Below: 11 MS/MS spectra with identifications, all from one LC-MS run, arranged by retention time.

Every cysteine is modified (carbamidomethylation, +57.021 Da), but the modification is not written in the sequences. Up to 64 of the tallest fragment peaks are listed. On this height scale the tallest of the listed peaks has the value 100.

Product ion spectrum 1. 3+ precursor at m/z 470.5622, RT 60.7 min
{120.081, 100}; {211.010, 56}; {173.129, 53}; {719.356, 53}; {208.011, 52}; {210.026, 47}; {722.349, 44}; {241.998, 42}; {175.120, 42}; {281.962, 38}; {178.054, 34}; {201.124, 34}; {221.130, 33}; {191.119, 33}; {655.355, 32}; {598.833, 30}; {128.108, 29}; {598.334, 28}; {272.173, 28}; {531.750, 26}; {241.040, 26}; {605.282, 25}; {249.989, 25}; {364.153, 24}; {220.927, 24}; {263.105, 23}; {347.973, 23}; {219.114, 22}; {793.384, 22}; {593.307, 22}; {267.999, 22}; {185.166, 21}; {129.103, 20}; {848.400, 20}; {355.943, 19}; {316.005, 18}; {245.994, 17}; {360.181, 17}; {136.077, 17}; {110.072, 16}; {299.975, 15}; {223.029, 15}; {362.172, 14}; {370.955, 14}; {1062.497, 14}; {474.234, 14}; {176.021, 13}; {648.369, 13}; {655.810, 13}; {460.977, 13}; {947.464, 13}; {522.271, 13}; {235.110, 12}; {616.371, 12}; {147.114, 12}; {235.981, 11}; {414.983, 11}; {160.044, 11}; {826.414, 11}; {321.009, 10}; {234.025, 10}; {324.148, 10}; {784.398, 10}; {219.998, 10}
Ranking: {"VTFDVEPDRM(ox)GK": "firm"}
Chemical formula: C60H96N16O21S | Backbone bonds with an ion: 7 of 11 | Neutral mass: 1408.665 Da | Stretches of unproven order: P7-G11
What each peak is: 120.081 [F immonium], 129.103 [y1-H2O], 147.114 [y1], 173.129 [a2], 201.124 [b2], 360.181 [y6(2+)], 362.172 [internal FDV], 364.153 [internal TFD], 474.234 [y8(2+)], 531.750 [y9(2+)], 605.282 [y10(2+)], 655.355 [y6-CH4SO], 655.810 [y11(2+)], 719.356 [y6], 784.398 [y7-CH4SO], 848.400 [y7], 947.464 [y8], 1062.497 [y9]
Another precursor seems to contribute: FAEAFAER (2+, m/z 470.73): 175.120 [y1], 219.114 [b2], 522.271 [y4], 593.307 [y5], 722.349 [y6], 793.384 [y7]

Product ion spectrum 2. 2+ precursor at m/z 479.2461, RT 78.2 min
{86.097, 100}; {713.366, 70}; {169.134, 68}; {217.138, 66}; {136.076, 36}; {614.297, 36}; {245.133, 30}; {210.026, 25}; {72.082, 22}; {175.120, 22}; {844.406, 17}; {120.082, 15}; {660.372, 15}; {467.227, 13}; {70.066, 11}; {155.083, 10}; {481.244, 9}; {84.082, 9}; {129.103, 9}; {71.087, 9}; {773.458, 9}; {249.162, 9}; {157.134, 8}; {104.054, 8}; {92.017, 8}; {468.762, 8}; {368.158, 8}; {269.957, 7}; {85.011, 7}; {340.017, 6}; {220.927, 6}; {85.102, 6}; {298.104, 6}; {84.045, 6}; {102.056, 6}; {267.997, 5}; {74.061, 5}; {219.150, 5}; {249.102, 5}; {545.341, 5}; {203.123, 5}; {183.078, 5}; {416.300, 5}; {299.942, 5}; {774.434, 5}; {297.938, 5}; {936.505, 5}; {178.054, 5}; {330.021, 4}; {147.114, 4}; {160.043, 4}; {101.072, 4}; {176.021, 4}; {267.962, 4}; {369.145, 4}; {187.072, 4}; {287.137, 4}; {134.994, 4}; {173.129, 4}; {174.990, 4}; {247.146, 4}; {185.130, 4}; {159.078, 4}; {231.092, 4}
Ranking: {"LMVFYER": "firm"}
Chemical formula: C45H68N10O11S | Backbone bonds with an ion: 5 of 6 | Neutral mass: 956.478 Da | Stretches of unproven order: Y5-E6
What each peak is: 72.082 [V immonium], 84.045 [E-H2O immonium], 86.097 [L/I immonium], 102.056 [E immonium], 104.054 [M immonium], 120.082 [F immonium], 136.076 [Y immonium], 175.120 [y1], 217.138 [a2], 219.150 [internal VF-CO], 245.133 [b2], 247.146 [internal VF], 287.137 [y2-NH3], 467.227 [y3], 614.297 [y4], 713.366 [y5], 844.406 [y6]

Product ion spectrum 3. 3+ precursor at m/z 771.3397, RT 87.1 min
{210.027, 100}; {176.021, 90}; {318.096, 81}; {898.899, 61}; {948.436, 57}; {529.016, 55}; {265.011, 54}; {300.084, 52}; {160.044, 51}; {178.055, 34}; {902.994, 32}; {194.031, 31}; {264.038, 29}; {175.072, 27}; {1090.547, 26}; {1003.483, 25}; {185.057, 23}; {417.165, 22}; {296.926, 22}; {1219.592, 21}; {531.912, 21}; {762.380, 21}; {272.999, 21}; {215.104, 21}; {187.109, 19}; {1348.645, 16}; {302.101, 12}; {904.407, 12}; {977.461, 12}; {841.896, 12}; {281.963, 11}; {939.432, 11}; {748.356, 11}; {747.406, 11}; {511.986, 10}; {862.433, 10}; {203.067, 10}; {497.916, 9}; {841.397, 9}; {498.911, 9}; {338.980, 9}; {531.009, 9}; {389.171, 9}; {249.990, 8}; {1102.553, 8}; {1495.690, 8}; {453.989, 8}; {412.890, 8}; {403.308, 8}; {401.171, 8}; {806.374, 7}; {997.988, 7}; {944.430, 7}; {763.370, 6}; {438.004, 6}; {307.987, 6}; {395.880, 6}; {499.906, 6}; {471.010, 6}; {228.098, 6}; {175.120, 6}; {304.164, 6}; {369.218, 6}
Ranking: {"DSDVVDADFEEIDDNDDKKK": "firm"}
Chemical formula: C95H146N24O43 | Backbone bonds with an ion: 12 of 19 | Neutral mass: 2310.997 Da | Stretches of unproven order: D1-S2, D6-D8, N15-D17
What each peak is: 175.072 [a2], 185.057 [b2-H2O], 203.067 [b2], 300.084 [b3-H2O], 302.101 [internal DAD], 318.096 [b3], 389.171 [a4], 401.171 [internal VDAD], 403.308 [y3], 417.165 [b4], 747.406 [y6], 748.356 [y12(2+)], 862.433 [y7], 898.899 [y15(2+)], 939.432 [y16-H2O(2+)], 948.436 [y16(2+)], 977.461 [y8], 1090.547 [y9], 1219.592 [y10], 1348.645 [y11]

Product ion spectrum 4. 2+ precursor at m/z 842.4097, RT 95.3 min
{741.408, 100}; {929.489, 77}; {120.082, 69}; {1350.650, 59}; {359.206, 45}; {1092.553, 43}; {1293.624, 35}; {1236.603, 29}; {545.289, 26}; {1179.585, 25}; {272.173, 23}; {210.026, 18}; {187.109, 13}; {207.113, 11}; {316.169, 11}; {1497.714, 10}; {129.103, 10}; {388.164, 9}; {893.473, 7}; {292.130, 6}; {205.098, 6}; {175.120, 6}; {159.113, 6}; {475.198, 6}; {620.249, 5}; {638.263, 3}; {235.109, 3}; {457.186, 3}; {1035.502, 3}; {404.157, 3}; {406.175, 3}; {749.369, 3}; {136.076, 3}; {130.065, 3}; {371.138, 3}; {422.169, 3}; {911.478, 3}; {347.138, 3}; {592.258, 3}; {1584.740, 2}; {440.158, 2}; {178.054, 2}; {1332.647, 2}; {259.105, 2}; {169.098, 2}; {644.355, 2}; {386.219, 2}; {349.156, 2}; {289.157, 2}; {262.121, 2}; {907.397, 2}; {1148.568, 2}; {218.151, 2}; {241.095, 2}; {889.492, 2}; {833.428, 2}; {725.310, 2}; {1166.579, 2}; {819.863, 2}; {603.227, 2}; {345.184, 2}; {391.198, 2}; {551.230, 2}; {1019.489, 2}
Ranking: {"VSFGGGSYSTPVWSPR": "firm"}
Chemical formula: C77H110N20O23 | Backbone bonds with an ion: 14 of 15 | Neutral mass: 1682.805 Da | Stretches of unproven order: S9-T10
What each peak is: 120.082 [F immonium], 136.076 [Y immonium], 159.113 [a2], 169.098 [b2-H2O], 175.120 [y1], 187.109 [b2], 205.098 [internal FG], 207.113 [internal SF-CO], 235.109 [internal SF], 259.105 [internal GGGS], 262.121 [internal FGG], 272.173 [y2], 292.130 [internal SFG], 316.169 [b3-H2O], 359.206 [y3], 391.198 [b4], 545.289 [y4], 644.355 [y5], 741.408 [y6], 749.369 [y14(2+)], 911.478 [y8-H2O], 929.489 [y8], 1092.553 [y9], 1179.585 [y10], 1236.603 [y11], 1293.624 [y12], 1332.647 [y13-H2O], 1350.650 [y13], 1497.714 [y14], 1584.740 [y15]

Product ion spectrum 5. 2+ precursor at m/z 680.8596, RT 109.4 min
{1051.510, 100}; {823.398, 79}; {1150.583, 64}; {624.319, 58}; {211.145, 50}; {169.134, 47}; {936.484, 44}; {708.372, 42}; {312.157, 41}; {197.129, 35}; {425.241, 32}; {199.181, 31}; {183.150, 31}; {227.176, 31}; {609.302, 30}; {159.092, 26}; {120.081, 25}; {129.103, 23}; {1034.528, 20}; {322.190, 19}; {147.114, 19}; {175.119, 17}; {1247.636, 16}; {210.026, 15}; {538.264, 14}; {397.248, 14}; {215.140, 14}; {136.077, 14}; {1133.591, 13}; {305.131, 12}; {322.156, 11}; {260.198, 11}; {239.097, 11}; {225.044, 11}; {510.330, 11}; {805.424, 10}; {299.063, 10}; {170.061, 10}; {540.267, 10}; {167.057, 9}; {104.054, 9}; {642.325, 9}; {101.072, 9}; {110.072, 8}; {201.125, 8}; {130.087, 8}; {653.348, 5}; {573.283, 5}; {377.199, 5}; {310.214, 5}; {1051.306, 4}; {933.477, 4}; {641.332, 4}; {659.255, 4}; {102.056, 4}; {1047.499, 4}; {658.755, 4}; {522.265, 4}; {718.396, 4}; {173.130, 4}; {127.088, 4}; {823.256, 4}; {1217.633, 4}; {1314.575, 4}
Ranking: {"LPVDIDVASEFR": "firm"}
Chemical formula: C61H97N15O20 | Backbone bonds with an ion: 10 of 11 | Neutral mass: 1359.705 Da | Stretches of unproven order: S9-E10
What each peak is: 102.056 [E immonium], 120.081 [F immonium], 169.134 [internal PV-CO], 175.119 [y1], 183.150 [a2], 197.129 [internal PV], 211.145 [b2], 310.214 [b3], 312.157 [internal PVD], 322.190 [y2], 397.248 [a4], 425.241 [b4], 538.264 [y4], 540.267 [internal PVDID], 609.302 [y5], 624.319 [y11(2+)], 653.348 [b6], 708.372 [y6], 823.398 [y7], 936.484 [y8], 1051.510 [y9], 1150.583 [y10], 1247.636 [y11]

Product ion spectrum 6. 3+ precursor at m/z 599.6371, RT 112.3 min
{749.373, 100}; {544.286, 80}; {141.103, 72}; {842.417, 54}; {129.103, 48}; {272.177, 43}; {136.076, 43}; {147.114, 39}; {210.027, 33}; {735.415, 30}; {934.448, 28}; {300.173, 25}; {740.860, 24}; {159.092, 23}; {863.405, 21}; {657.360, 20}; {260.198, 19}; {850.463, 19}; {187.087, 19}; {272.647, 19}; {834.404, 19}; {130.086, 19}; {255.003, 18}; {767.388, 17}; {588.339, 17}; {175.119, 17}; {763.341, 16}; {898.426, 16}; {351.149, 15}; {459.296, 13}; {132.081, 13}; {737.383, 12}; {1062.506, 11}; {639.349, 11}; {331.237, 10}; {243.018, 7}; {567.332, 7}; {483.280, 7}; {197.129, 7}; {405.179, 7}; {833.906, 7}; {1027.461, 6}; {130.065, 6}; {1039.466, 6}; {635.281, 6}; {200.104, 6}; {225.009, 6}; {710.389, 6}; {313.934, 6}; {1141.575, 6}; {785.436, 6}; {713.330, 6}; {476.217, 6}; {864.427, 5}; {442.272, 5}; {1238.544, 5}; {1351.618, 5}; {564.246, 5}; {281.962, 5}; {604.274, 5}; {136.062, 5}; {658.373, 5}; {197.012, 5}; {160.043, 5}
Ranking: {"LWYRDEAQFEQALK": "firm"}
Chemical formula: C83H121N21O24 | Backbone bonds with an ion: 10 of 13 | Neutral mass: 1795.889 Da | Stretches of unproven order: Y3-E6
What each peak is: 129.103 [y1-H2O], 130.086 [y1-NH3], 136.076 [Y immonium], 147.114 [y1], 159.092 [W immonium], 200.104 [internal AQ], 260.198 [y2], 272.177 [a2], 300.173 [b2], 331.237 [y3], 405.179 [internal QFE], 442.272 [y4-NH3], 459.296 [y4], 476.217 [internal EAQF], 564.246 [internal YRDE], 588.339 [y5], 735.415 [y6], 740.860 [y12-NH3(2+)], 749.373 [y12(2+)], 833.906 [y13-NH3(2+)], 842.417 [y13(2+)], 863.405 [b6], 934.448 [b7], 1062.506 [b8]

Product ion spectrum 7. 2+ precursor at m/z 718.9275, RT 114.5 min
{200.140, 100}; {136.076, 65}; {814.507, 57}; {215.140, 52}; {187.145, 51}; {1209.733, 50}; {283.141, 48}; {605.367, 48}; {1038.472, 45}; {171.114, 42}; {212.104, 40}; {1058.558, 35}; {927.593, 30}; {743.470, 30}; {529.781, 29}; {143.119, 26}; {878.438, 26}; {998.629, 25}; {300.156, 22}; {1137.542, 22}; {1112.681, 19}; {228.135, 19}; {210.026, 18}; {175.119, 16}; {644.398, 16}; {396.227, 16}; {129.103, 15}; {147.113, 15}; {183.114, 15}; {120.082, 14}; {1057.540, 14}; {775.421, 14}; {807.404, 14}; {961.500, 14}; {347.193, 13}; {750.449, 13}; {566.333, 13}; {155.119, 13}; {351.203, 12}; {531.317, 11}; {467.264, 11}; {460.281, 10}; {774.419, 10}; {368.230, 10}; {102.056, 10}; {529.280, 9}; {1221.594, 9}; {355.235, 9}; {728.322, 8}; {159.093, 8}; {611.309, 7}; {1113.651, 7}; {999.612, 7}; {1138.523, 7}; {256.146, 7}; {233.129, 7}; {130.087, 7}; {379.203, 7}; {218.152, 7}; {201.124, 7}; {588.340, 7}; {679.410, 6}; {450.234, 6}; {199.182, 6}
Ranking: {"NLPNALAVIAIAEK": "firm"}
Chemical formula: C65H113N17O19 | Backbone bonds with an ion: 11 of 13 | Neutral mass: 1435.840 Da | Stretches of unproven order: N1-L2, A12-E13
What each peak is: 102.056 [E immonium], 129.103 [y1-H2O], 130.087 [y1-NH3], 147.113 [y1], 200.140 [a2], 228.135 [b2], 283.141 [internal PNA], 347.193 [y3], 355.235 [internal ALAV], 396.227 [internal LPNA], 460.281 [y4], 467.264 [internal PNALA], 531.317 [y5], 566.333 [internal PNALAV], 605.367 [y12(2+)], 644.398 [y6], 743.470 [y7], 814.507 [y8], 927.593 [y9], 998.629 [y10], 1112.681 [y11], 1209.733 [y12]

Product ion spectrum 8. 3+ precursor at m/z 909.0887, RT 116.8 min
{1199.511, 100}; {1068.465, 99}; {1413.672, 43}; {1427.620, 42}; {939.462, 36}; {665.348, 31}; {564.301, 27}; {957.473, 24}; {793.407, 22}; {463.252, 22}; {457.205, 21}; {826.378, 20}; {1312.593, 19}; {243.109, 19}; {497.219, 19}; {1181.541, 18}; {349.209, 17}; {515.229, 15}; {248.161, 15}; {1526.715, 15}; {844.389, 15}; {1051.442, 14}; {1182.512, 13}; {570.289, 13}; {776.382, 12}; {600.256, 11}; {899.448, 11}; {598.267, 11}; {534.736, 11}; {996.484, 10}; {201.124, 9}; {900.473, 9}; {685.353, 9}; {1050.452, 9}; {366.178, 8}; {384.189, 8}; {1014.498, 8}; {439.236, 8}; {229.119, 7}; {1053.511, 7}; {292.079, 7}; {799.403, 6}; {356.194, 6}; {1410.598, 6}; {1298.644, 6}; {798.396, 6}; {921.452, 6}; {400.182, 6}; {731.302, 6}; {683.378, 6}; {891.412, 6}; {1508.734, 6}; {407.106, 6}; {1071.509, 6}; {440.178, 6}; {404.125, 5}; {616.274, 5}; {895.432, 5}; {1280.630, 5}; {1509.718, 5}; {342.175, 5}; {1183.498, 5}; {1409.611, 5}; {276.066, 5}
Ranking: {"GTGPAMTDLLGGQVDIMCDQTTNTTK": "firm"}
Chemical formula: C110H185N31O43S3 | Backbone bonds with an ion: 18 of 25 | Neutral mass: 2724.244 Da | Stretches of unproven order: G1-A5, Q13-V14, C18-D19, T25-K26
What each peak is: 201.124 [internal DL-CO], 229.119 [internal DL], 243.109 [internal GGQ], 248.161 [y2], 276.066 [internal CD], 292.079 [internal MC], 349.209 [y3], 356.194 [a5], 366.178 [b5-H2O], 384.189 [b5], 400.182 [internal GQVD], 404.125 [internal CDQ], 407.106 [internal MCD], 463.252 [y4], 497.219 [b6-H2O], 515.229 [b6], 534.736 [y9(2+)], 564.301 [y5], 598.267 [b7-H2O], 600.256 [y10(2+)], 616.274 [b7], 665.348 [y6], 731.302 [b8], 776.382 [y7-NH3], 793.407 [y7], 826.378 [b9-H2O], 844.389 [b9], 891.412 [y8-NH3], 939.462 [b10-H2O], 957.473 [b10], 996.484 [b11-H2O], 1014.498 [b11], 1050.452 [y9-H2O], 1051.442 [y9-NH3], 1053.511 [b12-H2O], 1068.465 [y9], 1071.509 [b12], 1199.511 [y10], 1280.630 [b14-H2O], 1298.644 [b14], 1312.593 [y11], 1409.611 [y12-H2O], 1410.598 [y12-NH3], 1413.672 [b15], 1427.620 [y12], 1508.734 [b16-H2O], 1509.718 [b16-NH3]

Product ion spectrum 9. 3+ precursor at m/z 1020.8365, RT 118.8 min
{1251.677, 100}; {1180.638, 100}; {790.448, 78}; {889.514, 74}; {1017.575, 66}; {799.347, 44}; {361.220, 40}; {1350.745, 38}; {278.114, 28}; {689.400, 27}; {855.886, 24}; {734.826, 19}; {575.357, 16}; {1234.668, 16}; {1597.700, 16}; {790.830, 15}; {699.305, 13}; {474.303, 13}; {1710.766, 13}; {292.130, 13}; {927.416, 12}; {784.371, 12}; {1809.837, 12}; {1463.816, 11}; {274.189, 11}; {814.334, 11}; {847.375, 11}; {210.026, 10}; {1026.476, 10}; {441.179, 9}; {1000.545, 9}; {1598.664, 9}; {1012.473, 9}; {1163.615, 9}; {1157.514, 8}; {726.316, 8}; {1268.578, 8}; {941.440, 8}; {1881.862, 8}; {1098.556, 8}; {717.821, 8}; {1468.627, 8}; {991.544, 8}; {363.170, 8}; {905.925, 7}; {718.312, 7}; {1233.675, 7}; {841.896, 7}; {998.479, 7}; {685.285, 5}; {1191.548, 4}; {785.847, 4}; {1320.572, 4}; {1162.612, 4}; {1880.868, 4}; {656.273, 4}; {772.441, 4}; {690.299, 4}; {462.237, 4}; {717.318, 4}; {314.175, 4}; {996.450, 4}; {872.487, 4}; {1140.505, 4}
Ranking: {"YNYTNKPDGSQEAELVAYQVTNTLSVR": "firm"}
Chemical formula: C133H206N36O47 | Backbone bonds with an ion: 21 of 26 | Neutral mass: 3059.488 Da | Stretches of unproven order: Y1-N2, T4-N5, P7-D8, G9-S10, V26-R27
What each peak is: 274.189 [y2], 278.114 [b2], 292.130 [internal YQ], 314.175 [internal AEL], 361.220 [y3], 363.170 [internal AYQ], 441.179 [b3], 462.237 [internal VAYQ], 474.303 [y4], 575.357 [y5], 656.273 [b5], 689.400 [y6], 690.299 [b12-H2O(2+)], 699.305 [b12(2+)], 726.316 [b13-NH3(2+)], 734.826 [b13(2+)], 772.441 [y7-H2O], 784.371 [b6], 790.448 [y7], 790.830 [b14-NH3(2+)], 799.347 [b14(2+)], 847.375 [b15-NH3(2+)], 855.886 [b15(2+)], 872.487 [y8-NH3], 889.514 [y8], 996.450 [b8], 1000.545 [y9-NH3], 1017.575 [y9], 1140.505 [b10], 1162.612 [y10-H2O], 1163.615 [y10-NH3], 1180.638 [y10], 1233.675 [y11-H2O], 1234.668 [y11-NH3], 1251.677 [y11], 1268.578 [b11], 1350.745 [y12], 1463.816 [y13], 1468.627 [b13], 1597.700 [b14], 1710.766 [b15], 1809.837 [b16], 1880.868 [b17], 1881.862 [b17+i]

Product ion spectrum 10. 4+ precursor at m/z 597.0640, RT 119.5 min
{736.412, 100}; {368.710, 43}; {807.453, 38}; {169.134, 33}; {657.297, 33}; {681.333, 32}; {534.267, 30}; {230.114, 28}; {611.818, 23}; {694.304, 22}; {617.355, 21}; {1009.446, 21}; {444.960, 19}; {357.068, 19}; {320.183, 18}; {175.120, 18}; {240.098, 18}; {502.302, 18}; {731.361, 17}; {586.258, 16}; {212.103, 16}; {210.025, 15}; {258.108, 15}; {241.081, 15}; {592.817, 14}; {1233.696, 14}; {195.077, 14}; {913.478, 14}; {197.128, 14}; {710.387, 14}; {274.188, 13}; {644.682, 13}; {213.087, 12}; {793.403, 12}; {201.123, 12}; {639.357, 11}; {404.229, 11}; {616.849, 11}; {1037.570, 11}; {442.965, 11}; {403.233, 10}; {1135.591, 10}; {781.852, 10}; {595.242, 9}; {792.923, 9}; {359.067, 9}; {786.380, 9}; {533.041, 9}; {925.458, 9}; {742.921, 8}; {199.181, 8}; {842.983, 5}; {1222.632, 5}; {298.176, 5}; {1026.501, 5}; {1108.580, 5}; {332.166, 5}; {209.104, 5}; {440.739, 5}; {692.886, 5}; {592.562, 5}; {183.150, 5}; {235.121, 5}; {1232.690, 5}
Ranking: {"QEPVTVFHQALDNVAPHVEVR": "firm"}
Chemical formula: C106H165N31O32 | Backbone bonds with an ion: 11 of 20 | Neutral mass: 2384.227 Da | Stretches of unproven order: Q1-E2, P3-V4, T5-F7, H8-L11, D12-V14
What each peak is: 169.134 [internal PV-CO], 175.120 [y1], 197.128 [internal PV], 201.123 [internal VT], 230.114 [a2], 235.121 [internal PH], 240.098 [b2-H2O], 241.081 [b2-NH3], 258.108 [b2], 274.188 [y2], 298.176 [internal PVT], 320.183 [y5(2+)], 368.710 [y6(2+)], 403.233 [y3], 404.229 [y7(2+)], 502.302 [y4], 592.562 [p-H2O(4+)], 592.817 [p-NH3(4+)], 639.357 [y5], 644.682 [y17(3+)], 731.361 [b13-H2O(2+)], 736.412 [y6], 792.923 [y14(2+)], 807.453 [y7], 1135.591 [y10]

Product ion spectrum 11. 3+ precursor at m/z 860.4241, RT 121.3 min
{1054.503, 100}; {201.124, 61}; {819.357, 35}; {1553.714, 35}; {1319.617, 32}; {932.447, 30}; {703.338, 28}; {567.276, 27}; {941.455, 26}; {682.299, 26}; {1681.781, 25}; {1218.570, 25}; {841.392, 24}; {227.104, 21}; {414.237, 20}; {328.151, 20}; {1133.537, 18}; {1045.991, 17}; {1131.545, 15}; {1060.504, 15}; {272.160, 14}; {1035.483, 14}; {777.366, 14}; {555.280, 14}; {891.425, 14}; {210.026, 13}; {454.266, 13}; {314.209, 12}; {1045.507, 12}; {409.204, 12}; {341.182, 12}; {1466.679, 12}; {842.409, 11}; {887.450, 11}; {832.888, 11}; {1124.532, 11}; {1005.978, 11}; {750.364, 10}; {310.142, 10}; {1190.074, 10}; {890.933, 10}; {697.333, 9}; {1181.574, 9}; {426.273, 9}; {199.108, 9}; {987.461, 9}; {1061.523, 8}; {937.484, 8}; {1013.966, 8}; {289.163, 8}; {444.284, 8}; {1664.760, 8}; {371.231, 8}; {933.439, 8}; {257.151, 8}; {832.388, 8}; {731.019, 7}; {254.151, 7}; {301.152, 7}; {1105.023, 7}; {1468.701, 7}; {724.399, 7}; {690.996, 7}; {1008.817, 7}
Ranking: {"SILGTPETVQSFTSAQLHDFMNR": "firm"}
Chemical formula: C112H175N31O37S | Backbone bonds with an ion: 19 of 22 | Neutral mass: 2578.250 Da | Stretches of unproven order: S1-I2, F20-M21, N22-R23
What each peak is: 199.108 [internal TP], 201.124 [b2], 227.104 [internal PE], 254.151 [internal LGT-H2O], 272.160 [internal LGT], 289.163 [y2], 310.142 [internal TPE-H2O], 314.209 [b3], 328.151 [internal TPE], 371.231 [b4], 454.266 [b5-H2O], 555.280 [internal PETVQ], 567.276 [y4], 682.299 [y5], 777.366 [y13(2+)], 819.357 [y6], 832.388 [y14-H2O(2+)], 832.888 [y14-NH3(2+)], 841.392 [y14(2+)], 890.933 [y15(2+)], 932.447 [y7], 941.455 [y16(2+)], 1005.978 [y17(2+)], 1045.507 [y18-H2O(2+)], 1045.991 [y18-NH3(2+)], 1054.503 [y18(2+)], 1060.504 [y8], 1105.023 [y19(2+)], 1124.532 [y20-H2O(2+)], 1131.545 [y9], 1133.537 [y20(2+)], 1181.574 [y21-NH3(2+)], 1190.074 [y21(2+)], 1218.570 [y10], 1319.617 [y11], 1466.679 [y12], 1553.714 [y13], 1664.760 [y14-NH3], 1681.781 [y14]

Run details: The protease used was trypsin. Spectra from Q Exactive.